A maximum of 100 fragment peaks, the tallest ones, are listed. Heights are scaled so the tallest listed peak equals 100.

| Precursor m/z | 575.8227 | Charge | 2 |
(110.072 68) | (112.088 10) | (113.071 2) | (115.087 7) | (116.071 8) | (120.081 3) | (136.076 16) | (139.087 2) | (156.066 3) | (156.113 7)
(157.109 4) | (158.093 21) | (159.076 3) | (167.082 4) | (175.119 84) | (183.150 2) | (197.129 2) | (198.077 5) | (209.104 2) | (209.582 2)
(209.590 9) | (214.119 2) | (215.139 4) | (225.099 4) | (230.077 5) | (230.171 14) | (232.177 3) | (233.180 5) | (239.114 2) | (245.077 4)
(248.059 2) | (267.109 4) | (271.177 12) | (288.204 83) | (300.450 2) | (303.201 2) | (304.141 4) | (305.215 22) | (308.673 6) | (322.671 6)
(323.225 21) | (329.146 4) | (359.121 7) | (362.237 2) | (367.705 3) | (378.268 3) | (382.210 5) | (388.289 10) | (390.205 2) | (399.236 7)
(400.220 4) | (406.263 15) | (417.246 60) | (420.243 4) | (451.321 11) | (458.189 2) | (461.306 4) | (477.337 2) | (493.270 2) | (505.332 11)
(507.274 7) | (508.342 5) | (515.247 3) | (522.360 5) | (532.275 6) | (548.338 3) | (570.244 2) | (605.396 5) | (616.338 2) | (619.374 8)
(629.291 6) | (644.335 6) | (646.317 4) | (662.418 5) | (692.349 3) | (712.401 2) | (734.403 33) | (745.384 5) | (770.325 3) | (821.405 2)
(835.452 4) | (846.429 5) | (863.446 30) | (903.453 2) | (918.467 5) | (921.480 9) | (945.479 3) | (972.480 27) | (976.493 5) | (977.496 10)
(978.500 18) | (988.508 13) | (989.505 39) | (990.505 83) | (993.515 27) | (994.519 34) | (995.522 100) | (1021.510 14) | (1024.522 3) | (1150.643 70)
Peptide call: [+304.2071]-TVNDELR (prob. 99%)
Molecular formula: C42[13C]7H84N12[15N]2O17; Calculated mass: 1149.6314 Da; Intensity explained: 42%; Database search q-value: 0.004; Protein match: Protein EFR3 homolog A (EFR3A, Q14156); Protein's organism: Homo sapiens; Order taken from the database: none
Peaks accounted for: 112.088 = Imm-R-17, 157.109 = y1-18, 158.093 = y1-17, 175.119 = y1, 271.177 = y2-17, 288.204 = y2, 305.215 = whole tag, 329.146 = int(VND), 359.121 = int(NDE), 378.268 = a1, 399.236 = y3-18, 400.220 = y3-17, 406.263 = b1, 417.246 = y3, 458.189 = int(VNDE), 477.337 = a2, 505.332 = b2, 515.247 = y4-17, 532.275 = y4, 619.374 = b3, 629.291 = y5-17, 646.317 = y5, 734.403 = b4, 745.384 = y6, 835.452 = a5, 863.446 = b5, 1150.643 = precursor

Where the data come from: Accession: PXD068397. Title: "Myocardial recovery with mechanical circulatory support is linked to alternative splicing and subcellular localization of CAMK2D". Derived from Homo sapiens. Protein cleavage by trypsin. Instrument for these spectra: Q Exactive HF-X. Note that fragments of known charge are reported as if singly charged.